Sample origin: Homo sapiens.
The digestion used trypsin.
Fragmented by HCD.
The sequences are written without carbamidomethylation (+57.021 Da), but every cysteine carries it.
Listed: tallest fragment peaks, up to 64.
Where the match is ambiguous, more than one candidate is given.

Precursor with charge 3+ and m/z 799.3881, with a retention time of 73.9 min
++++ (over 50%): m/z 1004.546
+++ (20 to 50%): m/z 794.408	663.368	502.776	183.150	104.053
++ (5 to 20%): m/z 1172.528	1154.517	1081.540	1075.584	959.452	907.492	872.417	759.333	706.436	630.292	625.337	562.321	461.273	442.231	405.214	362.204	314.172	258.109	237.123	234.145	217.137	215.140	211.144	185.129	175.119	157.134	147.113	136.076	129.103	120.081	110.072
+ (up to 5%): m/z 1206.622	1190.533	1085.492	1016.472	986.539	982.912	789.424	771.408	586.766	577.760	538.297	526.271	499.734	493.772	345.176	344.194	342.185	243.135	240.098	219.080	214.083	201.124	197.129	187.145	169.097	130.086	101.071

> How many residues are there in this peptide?
23 residues.

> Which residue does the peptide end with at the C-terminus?
Residue: lysine (K).

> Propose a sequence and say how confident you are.
ALEQGMELSGSSMAPIMTTVQSK [high, 99%]

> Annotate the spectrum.
* 101.071 = imm(Q)
* 104.053 = imm(M)
* 129.103 = y_1-H2O
* 130.086 = y_1-NH3
* 147.113 = y_1
* 157.134 = a_2
* 169.097 = AP internal
* 183.150 = PI-CO internal
* 185.129 = b_2
* 201.124 = LS internal
* 211.144 = PI internal
* 215.140 = LE-CO internal
* 219.080 = SM internal
* 234.145 = y_2
* 240.098 = EQ-H2O internal
* 243.135 = LE internal
* 258.109 = EQ internal
* 314.172 = b_3
* 342.185 = PIM internal
* 344.194 = y_3-H2O
* 345.176 = y_3-NH3
* 362.204 = y_3
* 442.231 = b_4
* 461.273 = y_4
* 493.772 = y_9-H2O++
* 502.776 = y_9++
* 538.297 = y_10++
* 562.321 = y_5
* 630.292 = b_6
* 663.368 = y_6
* 759.333 = b_7
* 794.408 = y_7
* 872.417 = b_8
* 907.492 = y_8
* 959.452 = b_9
* 986.539 = y_9-H2O
* 1004.546 = y_9
* 1016.472 = b_10
* 1075.584 = y_10
* 1085.492 = b_11-H2O
* 1172.528 = b_12-H2O
* 1190.533 = b_12
* 1206.622 = y_11

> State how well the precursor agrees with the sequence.
The expected m/z is 799.3884, making the error -0.4 ppm.

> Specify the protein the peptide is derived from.
V-type proton ATPase 116 kDa subunit a 4 (ATP6V0A4, Q9HBG4), residues 338 to 360.

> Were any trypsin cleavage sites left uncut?
No site was missed.

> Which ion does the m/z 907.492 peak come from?
That peak, m/z 907.492, is y_8: the last 8 residues (IMTTVQSK), charge 1+.